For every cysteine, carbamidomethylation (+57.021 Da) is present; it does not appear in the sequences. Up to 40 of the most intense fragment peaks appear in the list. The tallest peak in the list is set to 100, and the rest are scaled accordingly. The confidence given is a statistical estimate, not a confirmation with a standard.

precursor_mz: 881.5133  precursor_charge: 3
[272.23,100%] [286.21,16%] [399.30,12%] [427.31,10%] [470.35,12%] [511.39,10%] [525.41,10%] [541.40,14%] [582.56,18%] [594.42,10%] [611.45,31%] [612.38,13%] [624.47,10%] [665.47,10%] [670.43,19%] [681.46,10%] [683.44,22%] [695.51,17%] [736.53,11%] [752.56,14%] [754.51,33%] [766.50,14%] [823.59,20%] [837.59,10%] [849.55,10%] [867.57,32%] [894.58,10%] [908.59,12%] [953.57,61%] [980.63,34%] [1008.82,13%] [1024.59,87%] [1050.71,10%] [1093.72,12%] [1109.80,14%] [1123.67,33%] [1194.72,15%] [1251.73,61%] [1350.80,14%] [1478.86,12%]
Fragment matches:
272.23,y2
670.43,y6
953.57,y9
1024.59,y10
1123.67,y11
1194.72,y12
1251.73,y13
1350.80,y14
1478.86,y16
286.21,b3
399.30,b4
470.35,b5
541.40,b6
683.44,b8
754.51,b9
867.57,b10
1093.72,b12
611.45,b14²⁺
766.50,y17-H2O²⁺
594.42,b7-H2O
665.47,b8-H2O
736.53,b9-H2O
849.55,b10-H2O
980.63,b11 or y21²⁺
Peptide call: TALLAAAAALLLAGAVGAVAAPDAIVDPR (prob. 99%)
PTMs: none
Molecular formula: C119H204N32O35
Theoretical neutral mass: 2641.5167 Da
Precursor error: +0.5 ppm
Backbone bonds with an ion: 18 of 28

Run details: Cell pellet bead-beaten in RIPA buffer; proteins separated on 3-8% Tris-acetate gel, silver-stained, sliced by size range, reduced, alkylated, trypsin-digested in gel; nanoLC-MS/MS on Orbitrap Fusion Lumos. Protein cleavage by trypsin. Source instrument: Orbitrap Fusion Lumos. Low-resolution MS/MS; allow 0.5 m/z on fragment masses.